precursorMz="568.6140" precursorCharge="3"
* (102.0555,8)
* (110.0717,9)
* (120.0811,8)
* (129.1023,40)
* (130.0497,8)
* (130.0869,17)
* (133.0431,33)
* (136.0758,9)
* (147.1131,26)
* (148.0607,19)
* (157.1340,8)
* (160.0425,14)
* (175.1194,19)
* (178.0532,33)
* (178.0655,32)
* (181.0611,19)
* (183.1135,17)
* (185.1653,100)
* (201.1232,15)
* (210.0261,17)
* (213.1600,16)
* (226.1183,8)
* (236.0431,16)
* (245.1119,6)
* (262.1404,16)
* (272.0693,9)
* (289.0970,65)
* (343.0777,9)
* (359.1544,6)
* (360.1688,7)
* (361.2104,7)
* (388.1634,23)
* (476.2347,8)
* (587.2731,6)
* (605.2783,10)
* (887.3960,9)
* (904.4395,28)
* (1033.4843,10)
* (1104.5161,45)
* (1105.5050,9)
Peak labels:
185.1653  a2
289.0970  internal C(cam)Q
1104.5161  y10
129.1023  y1-H2O
133.0431  immonium C(cam)
904.4395  y8
147.1131  y1
388.1634  internal C(cam)QV
130.0869  y1-NH3
213.1600  b2
262.1404  y2
605.2783  y5
1033.4843  y9
476.2347  y4
102.0555  immonium E
361.2104  y3
245.1119  y2-NH3
587.2731  y5-H2O
Peptide call: VIC(cam)QVAEGNKEDVDK
Confidence in the match: 0.99
Close rivals: none
Mods: carbamidomethylation on C3
Elemental formula: C70H118N20O27S
Explained intensity: 61%
Bonds covered: 9 of 14
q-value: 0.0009
Protein match: Aldehyde dehydrogenase, mitochondrial (Aldh2, P47738)
Measured neutral mass: 1702.820 Da
Termini: one end was not made by the enzyme

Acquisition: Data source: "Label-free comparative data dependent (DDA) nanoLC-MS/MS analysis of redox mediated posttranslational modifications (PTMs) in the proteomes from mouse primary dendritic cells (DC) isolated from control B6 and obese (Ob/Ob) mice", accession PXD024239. The material is from Mus musculus. Protein cleavage by trypsin. Tandem mass spectra were obtained on Q Exactive HF.